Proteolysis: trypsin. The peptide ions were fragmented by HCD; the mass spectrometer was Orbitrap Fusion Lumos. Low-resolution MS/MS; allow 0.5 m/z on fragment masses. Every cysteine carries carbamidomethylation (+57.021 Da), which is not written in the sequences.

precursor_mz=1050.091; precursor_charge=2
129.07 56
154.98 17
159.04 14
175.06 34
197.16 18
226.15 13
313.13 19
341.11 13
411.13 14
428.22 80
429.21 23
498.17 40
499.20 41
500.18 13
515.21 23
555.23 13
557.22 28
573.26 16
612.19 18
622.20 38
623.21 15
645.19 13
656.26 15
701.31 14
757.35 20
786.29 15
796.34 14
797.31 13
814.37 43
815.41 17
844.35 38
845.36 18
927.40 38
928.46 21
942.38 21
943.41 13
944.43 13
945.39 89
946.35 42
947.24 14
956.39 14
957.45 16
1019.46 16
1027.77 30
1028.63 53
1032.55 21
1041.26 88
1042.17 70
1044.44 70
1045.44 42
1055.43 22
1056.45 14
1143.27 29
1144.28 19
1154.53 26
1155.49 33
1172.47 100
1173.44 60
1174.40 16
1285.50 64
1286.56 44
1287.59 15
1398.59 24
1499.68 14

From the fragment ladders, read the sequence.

The precursor ion (m/z 1050.091, charge 2+) has a neutral mass of 2098.167 Da.

y-ion series, C-terminus onward, starting at 19.018 (water plus a proton):
y1 175.06: +156.04 = R
y ion 428.22: +253.16 = maybe P + R; order not shown
y ion 557.22: +129.00 = E
y ion 656.26: +99.04 = V
y ion 757.35: +101.09 = T
y ion 844.35: +87.00 = S
y ion 945.39: +101.04 = T
y ion 1044.44: +99.05 = V
y ion 1172.47: +128.03 = K/Q
y ion 1285.50: +113.03 = L/I
y ion 1398.59: +113.09 = L/I
y ion 1499.68: +101.09 = T
Between the last y ion and the whole peptide (MH+): 599.49 = a stretch that the mass alone does not identify

b ions: N-terminus first, starting mass one proton (1.007):
b ion 313.13: +312.12 = a gap consistent with R + R
b ion 499.20: +186.07 = maybe W, or A + D, or E + G, or S + V; order not shown
b ion 701.31: +202.11 = maybe A + M, or D + S, or T + T; order not shown
b ion 814.37: +113.06 = L/I
b ion 927.40: +113.03 = L/I
b ion 1055.43: +128.03 = K/Q
b ion 1154.53: +99.10 = V

The complement of y 1499.68 lies 101.30 from b 499.20: T

Putting the steps together: [312.12 Da][186.07 Da]TTLL(K/Q)VTSTVE[253.16 Da]R. This is not a full sequence. Any L could be I.

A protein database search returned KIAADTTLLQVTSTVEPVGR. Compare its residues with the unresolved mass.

KIA weighs 312.216, for the gap of 312.12.
AD weighs 186.064, for the gap of 186.07.
PVG weighs 253.143, for the gap of 253.16.
Calculated mass 2098.163 Da; observed 2098.167 Da.

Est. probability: 99%
Peak identities: {"1172.47": "y11", "945.39": "y9", "1041.26": "p-H2O²⁺", "428.22": "y4", "1044.44": "y10", "1285.50": "y12", "1173.44": "y11+i", "1286.56": "y12+i", "814.37": "b8", "946.35": "y9+i", "1045.44": "y10+i", "499.20": "b5", "927.40": "b9", "844.35": "y8", "175.06": "y1", "1155.49": "y11-NH3", "557.22": "y5", "1154.53": "b11", "1398.59": "y13", "429.21": "y4+i", "1055.43": "b10", "928.46": "b9+i", "757.35": "y7", "313.13": "b3", "845.36": "y8+i", "815.41": "b8+i", "656.26": "y6", "786.29": "a8", "701.31": "b7", "1499.68": "y14", "1056.45": "b10+i", "796.34": "b8-H2O", "411.13": "y4-NH3", "500.18": "b5+i"}